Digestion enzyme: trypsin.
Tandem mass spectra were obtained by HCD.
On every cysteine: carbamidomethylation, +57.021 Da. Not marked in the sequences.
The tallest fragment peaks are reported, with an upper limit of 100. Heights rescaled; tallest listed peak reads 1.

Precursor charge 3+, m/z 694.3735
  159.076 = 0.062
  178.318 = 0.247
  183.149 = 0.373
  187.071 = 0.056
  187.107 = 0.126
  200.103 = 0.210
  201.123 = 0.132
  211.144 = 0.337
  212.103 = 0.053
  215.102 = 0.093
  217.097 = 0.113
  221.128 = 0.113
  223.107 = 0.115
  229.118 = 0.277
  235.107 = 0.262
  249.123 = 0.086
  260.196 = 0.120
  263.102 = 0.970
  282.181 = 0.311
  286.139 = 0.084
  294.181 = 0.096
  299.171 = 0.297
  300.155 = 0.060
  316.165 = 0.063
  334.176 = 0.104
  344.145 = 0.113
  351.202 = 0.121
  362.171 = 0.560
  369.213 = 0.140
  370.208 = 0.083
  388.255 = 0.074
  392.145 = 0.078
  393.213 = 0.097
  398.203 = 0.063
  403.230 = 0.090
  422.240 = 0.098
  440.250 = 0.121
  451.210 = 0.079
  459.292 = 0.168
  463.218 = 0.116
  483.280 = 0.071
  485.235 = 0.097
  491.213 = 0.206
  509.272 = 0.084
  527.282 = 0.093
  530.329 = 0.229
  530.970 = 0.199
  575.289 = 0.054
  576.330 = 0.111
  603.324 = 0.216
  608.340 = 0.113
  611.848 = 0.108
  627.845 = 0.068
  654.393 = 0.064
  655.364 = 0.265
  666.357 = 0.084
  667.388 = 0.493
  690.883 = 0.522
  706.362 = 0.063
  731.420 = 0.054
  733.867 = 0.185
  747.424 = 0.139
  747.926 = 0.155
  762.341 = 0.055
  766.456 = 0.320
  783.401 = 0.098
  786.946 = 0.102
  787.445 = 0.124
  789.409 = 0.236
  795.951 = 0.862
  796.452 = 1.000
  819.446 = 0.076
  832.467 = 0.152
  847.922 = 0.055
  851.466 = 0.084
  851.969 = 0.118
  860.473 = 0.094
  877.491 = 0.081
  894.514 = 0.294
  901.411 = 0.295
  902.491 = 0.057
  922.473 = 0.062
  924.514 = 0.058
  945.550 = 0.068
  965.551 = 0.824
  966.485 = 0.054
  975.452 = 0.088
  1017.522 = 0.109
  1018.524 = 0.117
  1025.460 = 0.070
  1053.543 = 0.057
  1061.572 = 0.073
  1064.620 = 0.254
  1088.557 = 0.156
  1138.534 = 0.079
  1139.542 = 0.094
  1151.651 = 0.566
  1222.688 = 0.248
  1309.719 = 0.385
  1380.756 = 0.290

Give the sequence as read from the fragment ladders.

For precursor m/z 694.3735 and charge 3+: neutral mass 2080.099 Da.

Take water plus a proton (19.018) as the start and read the y series from the C-terminus:
y2 260.196: +241.178 = a gap, perhaps K + L/I
y3 388.255: +128.059 = Q
y4 459.292: +71.037 = A
y5 530.329: +71.037 = A
y6 667.388: +137.059 = H
y7 766.456: +99.068 = V
y8 894.514: +128.058 = Q
y9 965.551: +71.037 = A
y10 1064.620: +99.069 = V
y11 1151.651: +87.031 = S
y12 1222.688: +71.037 = A
y13 1309.719: +87.031 = S
y14 1380.756: +71.037 = A
From the final y ion to the whole peptide (MH+): 700.35 = a gap, left open

b fragments, read from the N-terminus, starting with one proton (1.007):
b2 263.102: +262.095 = a gap, perhaps D + F, or M + M
b3 362.171: +99.069 = V
b4 491.213: +129.042 = E

Between the cleavages of b 491.213 and y 1380.756, by the precursor mass: 210.14 = a gap, perhaps L/I + P

What the steps support is <262.095>VE<210.14>ASASVAQVHAAQ<241.178>; they leave the rest open.

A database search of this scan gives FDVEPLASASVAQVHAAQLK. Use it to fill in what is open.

FD accounts for the 262.095 gap (calc. 262.095).
PL accounts for the 210.14 gap (calc. 210.137).
LK accounts for the 241.178 gap (calc. 241.179).
The whole peptide comes to 2080.095 Da, against 2080.099 measured.

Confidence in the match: 0.98
Interpreted peaks:
y2	260.20
y3	388.26
y4	459.29
y5	530.33
y6	667.39
y7	766.46
y8	894.51
y9	965.55
y9++	483.28
y10	1064.62
y11	1151.65
y11++	576.33
y12	1222.69
y12++	611.85
y13	1309.72
y13++	655.36
y14	1380.76
y14++	690.88
y15++	747.42
y16++	795.95
y17++	860.47
b2	263.10
b3	362.17
b4	491.21
y8-NH3	877.49
y16-H2O++	786.95
y16-NH3++	787.45
y17-H2O++	851.47
a2	235.11
a3	334.18
a4	463.22
int(AS)	159.08
int(PL-CO)	183.15
int(SV)	187.11
int(AQ)	200.10
int(VE-CO)	201.12
int(PL)	211.14
int(DV)	215.10
int(VE)	229.12
int(PLA)	282.18
int(VAQ)	299.17
int(DVE)	344.15
int(PLAS)	369.21
int(PLASA)	440.25
int(PLASAS)	527.28
y15++ 13C	747.93
y16++ 13C	796.45
y17-H2O++ 13C	851.97
Looks chimeric with: GEEDNKIQGLEVGADDYITKPFSPR/4 at m/z 695.34, with b2 187.07, y5 603.32, y6 731.42, y7 832.47, y8 945.55